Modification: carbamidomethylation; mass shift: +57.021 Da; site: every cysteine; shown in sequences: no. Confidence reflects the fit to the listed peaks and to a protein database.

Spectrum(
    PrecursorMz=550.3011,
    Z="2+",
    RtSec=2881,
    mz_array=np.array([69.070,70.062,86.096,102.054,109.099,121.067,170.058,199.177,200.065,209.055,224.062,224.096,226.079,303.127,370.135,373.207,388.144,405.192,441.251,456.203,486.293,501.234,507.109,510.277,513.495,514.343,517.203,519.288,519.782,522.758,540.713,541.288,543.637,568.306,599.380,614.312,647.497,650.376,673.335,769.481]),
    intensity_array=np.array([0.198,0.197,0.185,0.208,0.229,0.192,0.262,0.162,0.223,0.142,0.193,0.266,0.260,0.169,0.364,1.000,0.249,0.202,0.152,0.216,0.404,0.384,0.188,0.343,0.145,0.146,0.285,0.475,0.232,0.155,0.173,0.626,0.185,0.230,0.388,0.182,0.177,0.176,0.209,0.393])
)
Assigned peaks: 373.207: y3 +PEK, 486.293: y4 +L, 599.380: y5 +I, 769.481: y7 +GI, 388.144: b4, 501.234: b5 +I, 614.312: b6 +I, 226.079: b2-H2O, 370.135: b4-H2O, 102.054: a1, 303.127: a3, 541.288: prec-H2O++, 86.096: imm L/I
Hits:
* (+27.99)-TNSGIILPEK [90%]
Mods: formylation on the N-terminus
Molecular formula: C48H82N12O17
Calculated monoisotopic mass: 1098.5921 Da
Explained intensity: 46%
Source protein: Protein groES (L484_013551, W9R2W1)
Residues: 23-32
Neutral mass: 1098.588 Da
Order not fixed by the main ion series: T1-S3, P8-K10

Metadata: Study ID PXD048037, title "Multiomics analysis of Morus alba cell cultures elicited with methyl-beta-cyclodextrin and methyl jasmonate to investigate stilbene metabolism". Species of origin: Morus alba. The sample: material: suspension culture cells; extract: total protein, phenol extraction, tryptic digest. The peptides result from digestion with trypsin. Instrument and fragmentation method: 6550 iFunnel Q-TOF LC/MS, CID.